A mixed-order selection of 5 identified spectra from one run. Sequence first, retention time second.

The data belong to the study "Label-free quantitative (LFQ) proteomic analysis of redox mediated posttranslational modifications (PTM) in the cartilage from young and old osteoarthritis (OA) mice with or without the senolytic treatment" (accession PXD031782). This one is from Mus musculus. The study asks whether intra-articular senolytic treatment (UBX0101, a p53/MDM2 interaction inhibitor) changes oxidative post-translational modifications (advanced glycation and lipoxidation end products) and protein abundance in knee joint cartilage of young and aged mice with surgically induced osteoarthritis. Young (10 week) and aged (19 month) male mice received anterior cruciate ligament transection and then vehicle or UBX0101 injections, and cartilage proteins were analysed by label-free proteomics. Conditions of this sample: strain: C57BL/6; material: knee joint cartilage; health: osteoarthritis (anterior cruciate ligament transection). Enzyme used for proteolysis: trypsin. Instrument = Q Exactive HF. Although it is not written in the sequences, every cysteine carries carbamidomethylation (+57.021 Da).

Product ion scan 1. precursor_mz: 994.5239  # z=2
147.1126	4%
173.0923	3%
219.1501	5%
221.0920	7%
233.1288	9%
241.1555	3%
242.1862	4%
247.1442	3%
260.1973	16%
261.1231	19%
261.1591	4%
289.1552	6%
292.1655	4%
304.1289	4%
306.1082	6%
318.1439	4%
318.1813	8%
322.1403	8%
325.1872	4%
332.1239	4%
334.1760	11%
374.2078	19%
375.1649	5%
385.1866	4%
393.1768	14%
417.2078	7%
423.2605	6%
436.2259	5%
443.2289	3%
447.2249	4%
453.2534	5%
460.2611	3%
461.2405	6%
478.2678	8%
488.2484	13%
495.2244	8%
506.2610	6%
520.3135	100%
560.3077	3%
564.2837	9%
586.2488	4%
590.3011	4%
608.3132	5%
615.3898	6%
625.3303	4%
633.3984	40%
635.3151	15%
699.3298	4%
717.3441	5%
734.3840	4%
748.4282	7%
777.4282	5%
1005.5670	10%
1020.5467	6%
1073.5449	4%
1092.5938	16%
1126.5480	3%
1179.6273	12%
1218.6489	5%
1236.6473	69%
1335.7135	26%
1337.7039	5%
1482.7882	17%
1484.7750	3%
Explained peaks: 147.11 = y1, 173.09 = b2, 219.15 = int(FV-CO), 221.09 = int(YG), 233.13 = int(PY-CO), 242.19 = y2-H2O, 247.14 = int(FV), 260.20 = y2, 261.12 = int(PY), 261.16 = int(LF), 304.13 = int(TYG-H2O), 318.14 = b3-H2O, 318.18 = int(GLF), 322.14 = int(TYG), 334.18 = int(YGL), 374.21 = int(LPY), 375.16 = b4-H2O, 393.18 = b4, 423.26 = y3, 478.27 = a5, 488.25 = b5-H2O, 506.26 = b5, 520.31 = y4, 633.40 = y5, 635.32 = b6-H2O, 734.38 = b7-H2O, 748.43 = y6, 1005.57 = y9, 1092.59 = y10, 1179.63 = y11, 1218.65 = y12-H2O, 1236.65 = y12, 1335.71 = y13, 1482.79 = y14
Peptide candidates: {"ATYGLFVGSSGSLDLPYLK": 0.99}
Eluted at 54.8 min

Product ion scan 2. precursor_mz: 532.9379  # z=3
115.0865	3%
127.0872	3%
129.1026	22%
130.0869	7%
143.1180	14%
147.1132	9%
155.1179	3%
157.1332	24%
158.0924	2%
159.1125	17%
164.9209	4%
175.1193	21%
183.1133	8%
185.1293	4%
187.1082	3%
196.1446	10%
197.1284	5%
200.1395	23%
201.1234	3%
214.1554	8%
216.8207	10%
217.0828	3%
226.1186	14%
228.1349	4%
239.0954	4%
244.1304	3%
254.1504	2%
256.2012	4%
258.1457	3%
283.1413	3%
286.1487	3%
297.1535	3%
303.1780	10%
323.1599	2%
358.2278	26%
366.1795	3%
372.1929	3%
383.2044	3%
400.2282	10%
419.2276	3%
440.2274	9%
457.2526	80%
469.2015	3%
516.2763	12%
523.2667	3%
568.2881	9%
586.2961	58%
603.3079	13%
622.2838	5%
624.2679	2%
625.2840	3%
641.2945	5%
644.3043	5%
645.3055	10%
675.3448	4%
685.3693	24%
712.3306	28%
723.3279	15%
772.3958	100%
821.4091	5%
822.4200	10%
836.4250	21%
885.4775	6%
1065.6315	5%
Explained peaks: 157.13 = int(AI-CO), 158.09 = y1-NH3, 159.11 = int(SV-CO), 175.12 = y1, 183.11 = int(IS-H2O), 185.13 = int(AI), 187.11 = int(SV), 201.12 = int(IS), 226.12 = b2-H2O, 244.13 = b2, 283.14 = int(GPQ), 286.15 = y2-NH3, 303.18 = y2, 383.20 = y3-NH3, 400.23 = y3, 440.23 = y4-NH3, 457.25 = y4, 568.29 = y5-H2O, 586.30 = y5, 624.27 = b6-NH3, 641.29 = b6, 685.37 = y6, 712.33 = b7, 772.40 = y7, 885.48 = y8
Peptide candidates: {"DKDGPQAISVEGPQR": 0.98}
Eluted at 20.7 min

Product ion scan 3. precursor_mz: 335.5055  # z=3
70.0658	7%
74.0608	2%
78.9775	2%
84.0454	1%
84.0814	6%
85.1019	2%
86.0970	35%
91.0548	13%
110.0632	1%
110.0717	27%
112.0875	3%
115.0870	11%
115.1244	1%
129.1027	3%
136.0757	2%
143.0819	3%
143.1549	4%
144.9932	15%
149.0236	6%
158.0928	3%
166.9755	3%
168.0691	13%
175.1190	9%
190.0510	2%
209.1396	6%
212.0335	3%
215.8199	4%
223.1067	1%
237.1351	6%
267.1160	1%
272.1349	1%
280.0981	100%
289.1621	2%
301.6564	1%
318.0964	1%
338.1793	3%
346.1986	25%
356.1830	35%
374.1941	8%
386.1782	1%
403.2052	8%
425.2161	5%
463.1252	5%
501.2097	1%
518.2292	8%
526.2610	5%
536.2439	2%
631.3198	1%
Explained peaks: 86.10 = immonium L/I, 110.07 = immonium H, 112.09 = immonium R-NH3, 158.09 = y1-NH3, 175.12 = y1, 209.14 = a2, 237.14 = b2, 272.13 = y2-NH3, 289.16 = y2, 301.66 = b5++, 346.20 = a3, 356.18 = b3-H2O, 374.19 = b3, 386.18 = y3-NH3, 403.21 = y3, 425.22 = y7-H2O++, 501.21 = y4-NH3, 518.23 = y4, 631.32 = y5
Peptide candidates: {"HVHLDNNR": 0.99}
Eluted at 3.9 min

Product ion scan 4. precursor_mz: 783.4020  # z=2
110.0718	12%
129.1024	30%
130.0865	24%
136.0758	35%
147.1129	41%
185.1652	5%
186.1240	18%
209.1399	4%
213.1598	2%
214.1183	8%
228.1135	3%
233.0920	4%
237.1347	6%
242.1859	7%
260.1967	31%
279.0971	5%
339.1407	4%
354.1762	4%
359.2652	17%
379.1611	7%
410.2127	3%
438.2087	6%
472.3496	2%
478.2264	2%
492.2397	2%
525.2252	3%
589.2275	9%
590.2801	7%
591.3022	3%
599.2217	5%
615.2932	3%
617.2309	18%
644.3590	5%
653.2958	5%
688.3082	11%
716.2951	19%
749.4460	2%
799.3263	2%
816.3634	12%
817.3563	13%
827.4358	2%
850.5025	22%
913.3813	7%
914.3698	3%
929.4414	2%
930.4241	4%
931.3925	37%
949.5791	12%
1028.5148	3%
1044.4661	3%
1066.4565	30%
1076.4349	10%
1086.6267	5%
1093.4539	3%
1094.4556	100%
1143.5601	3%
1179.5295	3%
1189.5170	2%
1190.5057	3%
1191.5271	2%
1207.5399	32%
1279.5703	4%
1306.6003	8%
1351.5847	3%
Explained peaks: 110.07 = immonium H, 129.10 = y1-H2O, 130.09 = y1-NH3, 136.08 = immonium Y, 147.11 = y1, 185.17 = int(IV-CO), 209.14 = int(HV-CO), 213.16 = int(IV), 237.13 = int(HV), 242.19 = y2-H2O, 260.20 = y2, 279.10 = b2, 339.14 = int(GGSH), 359.27 = y3, 379.16 = int(TNY), 472.35 = y4, 478.23 = int(VTNY), 599.22 = b6-H2O, 617.23 = b6, 644.36 = y12++, 688.31 = a7, 716.30 = b7, 749.45 = y6, 799.33 = b8-H2O, 817.36 = b8, 850.50 = y7, 913.38 = b9-H2O, 914.37 = b9-NH3, 931.39 = b9, 949.58 = y8, 1066.46 = a10, 1076.43 = b10-H2O, 1086.63 = y9, 1094.46 = b10, 1189.52 = b11-H2O, 1190.51 = b11-NH3, 1207.54 = b11, 1306.60 = b12
Peptide candidates: {"YDGGSHVTNYIVLK": 0.99}
Eluted at 31.9 min

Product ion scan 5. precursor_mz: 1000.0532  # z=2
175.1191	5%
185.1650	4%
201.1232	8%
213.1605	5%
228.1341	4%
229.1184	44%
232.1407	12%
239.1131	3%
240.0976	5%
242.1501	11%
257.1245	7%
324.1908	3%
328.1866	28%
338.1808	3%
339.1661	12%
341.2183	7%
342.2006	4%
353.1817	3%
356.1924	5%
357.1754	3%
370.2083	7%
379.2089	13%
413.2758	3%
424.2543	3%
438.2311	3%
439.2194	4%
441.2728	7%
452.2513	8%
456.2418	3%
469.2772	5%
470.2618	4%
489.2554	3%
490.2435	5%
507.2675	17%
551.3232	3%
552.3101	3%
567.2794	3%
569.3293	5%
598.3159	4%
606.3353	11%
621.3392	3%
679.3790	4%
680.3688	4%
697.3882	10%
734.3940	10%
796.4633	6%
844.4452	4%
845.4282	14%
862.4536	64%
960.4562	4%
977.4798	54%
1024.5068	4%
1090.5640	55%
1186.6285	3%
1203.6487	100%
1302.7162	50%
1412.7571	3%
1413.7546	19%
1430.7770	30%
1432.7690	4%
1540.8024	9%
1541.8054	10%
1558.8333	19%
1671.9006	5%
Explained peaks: 175.12 = y1, 185.17 = int(VL-CO), 201.12 = a2, 213.16 = int(VL), 228.13 = int(QV), 229.12 = b2, 232.14 = y2, 242.15 = int(LQ), 257.12 = int(QQ), 324.19 = int(EVL-H2O), 328.19 = b3, 341.22 = int(VLQ), 342.20 = int(EVL), 356.19 = int(QQV), 357.18 = int(LDQ), 370.21 = int(LQQ), 379.21 = y3, 413.28 = a4, 441.27 = b4, 469.28 = int(VLQQ), 470.26 = int(EVLQ), 489.26 = y4-H2O, 490.24 = y4-NH3, 507.27 = y4, 551.32 = b5-H2O, 569.33 = b5, 606.34 = y5, 679.38 = b6-H2O, 697.39 = b6, 734.39 = y6, 796.46 = b7, 845.43 = y7-NH3, 862.45 = y7, 960.46 = y8-NH3, 977.48 = y8, 1090.56 = y9, 1186.63 = y10-NH3, 1203.65 = y10, 1302.72 = y11, 1412.76 = y12-H2O, 1413.75 = y12-NH3, 1430.78 = y12, 1541.81 = y13-NH3, 1558.83 = y13
Peptide candidates: {"VEVLQQVLLDQQVQFGR": 0.99}
Eluted at 50.6 min